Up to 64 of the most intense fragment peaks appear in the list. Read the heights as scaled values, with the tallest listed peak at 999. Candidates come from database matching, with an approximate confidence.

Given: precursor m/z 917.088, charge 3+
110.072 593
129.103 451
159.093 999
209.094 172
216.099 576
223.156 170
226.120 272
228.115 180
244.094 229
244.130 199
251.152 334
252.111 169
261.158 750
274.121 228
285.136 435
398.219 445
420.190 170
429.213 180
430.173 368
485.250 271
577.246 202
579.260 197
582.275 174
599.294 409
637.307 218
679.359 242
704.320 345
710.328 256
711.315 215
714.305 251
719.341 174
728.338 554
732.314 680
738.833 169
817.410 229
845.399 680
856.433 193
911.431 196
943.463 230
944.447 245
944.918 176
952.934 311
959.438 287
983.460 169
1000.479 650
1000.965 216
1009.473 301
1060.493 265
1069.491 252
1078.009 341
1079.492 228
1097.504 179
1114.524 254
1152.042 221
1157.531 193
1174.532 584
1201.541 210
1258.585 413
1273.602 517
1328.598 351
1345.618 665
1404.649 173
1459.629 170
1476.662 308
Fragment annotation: 110.072 (imm. H); 129.103 (y1-H2O); 159.093 (imm. W); 216.099 (internal NT); 223.156 (internal HL-CO); 244.094 (b3-H2O); 244.130 (y2-NH3); 251.152 (internal HL); 252.111 (internal HN); 261.158 (y2); 274.121 (internal SW); 285.136 (internal FH); 398.219 (y3); 429.213 (internal NTNV); 430.173 (b4-H2O); 485.250 (y4); 577.246 (b5-H2O); 579.260 (b10-NH3^2); 599.294 (y5); 637.307 (b11^2); 704.320 (a6); 710.328 (y6-H2O); 711.315 (y6-NH3); 714.305 (b6-H2O); 728.338 (y6); 732.314 (b6); 738.833 (y14^2); 817.410 (a7); 845.399 (b7); 856.433 (y7); 943.463 (y8); 952.934 (y18^2); 959.438 (b8); 983.460 (y9-NH3); 1000.479 (y9); 1000.965 (y19-NH3^2); 1009.473 (y19^2); 1060.493 (b9); 1069.491 (y20-NH3^2); 1078.009 (y20^2); 1097.504 (y10-NH3); 1114.524 (y10); 1174.532 (b10); 1258.585 (y12); 1273.602 (b11); 1328.598 (y13-NH3); 1345.618 (y13); 1404.649 (b12); 1459.629 (y14-NH3); 1476.662 (y14)
Peptide: SSSWFHLNTNVMSGSNGSKENSHNK - near certain
PTMs: none
Elemental formula: C114H173N37O41S
Theoretical neutral mass: 2748.2310 Da
Stretches of unproven order: S1-F5, G14-S15, N24-K25

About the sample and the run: The sample under study is from Homo sapiens. The method of fragmentation was HCD.